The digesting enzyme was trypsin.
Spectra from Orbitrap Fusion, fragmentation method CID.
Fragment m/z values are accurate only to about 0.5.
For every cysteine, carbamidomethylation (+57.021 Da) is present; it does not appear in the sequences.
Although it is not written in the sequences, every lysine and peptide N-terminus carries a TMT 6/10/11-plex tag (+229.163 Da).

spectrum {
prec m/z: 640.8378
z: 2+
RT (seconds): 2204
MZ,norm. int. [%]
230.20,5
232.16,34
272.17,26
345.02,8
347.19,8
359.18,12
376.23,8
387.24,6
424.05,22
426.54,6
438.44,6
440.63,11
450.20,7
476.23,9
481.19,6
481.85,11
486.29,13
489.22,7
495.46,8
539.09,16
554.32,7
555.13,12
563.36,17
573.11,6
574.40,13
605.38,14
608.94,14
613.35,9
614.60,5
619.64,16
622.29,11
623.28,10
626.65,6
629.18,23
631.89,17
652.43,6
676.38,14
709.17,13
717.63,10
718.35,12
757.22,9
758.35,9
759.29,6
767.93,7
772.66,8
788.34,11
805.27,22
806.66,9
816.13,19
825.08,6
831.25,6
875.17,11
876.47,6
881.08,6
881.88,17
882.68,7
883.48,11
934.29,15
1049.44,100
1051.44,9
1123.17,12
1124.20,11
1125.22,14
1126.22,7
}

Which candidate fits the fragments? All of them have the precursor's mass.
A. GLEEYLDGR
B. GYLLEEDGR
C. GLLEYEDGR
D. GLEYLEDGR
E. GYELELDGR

It is B, GYLLEEDGR. Tally of matched b and y ions: 8 for A, 13 for B, 8 for C, 8 for D and 7 for E.

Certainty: confident, 99%
Explained peaks: b7 (1049.44); y2 (232.16); b5 (805.27); b3 (563.36); precursor-H2O^2 (631.89); y5 (605.38); b4 (676.38); y6 (718.35); y4 (476.23); y3 (347.19); b2 (450.20); y7 (831.25)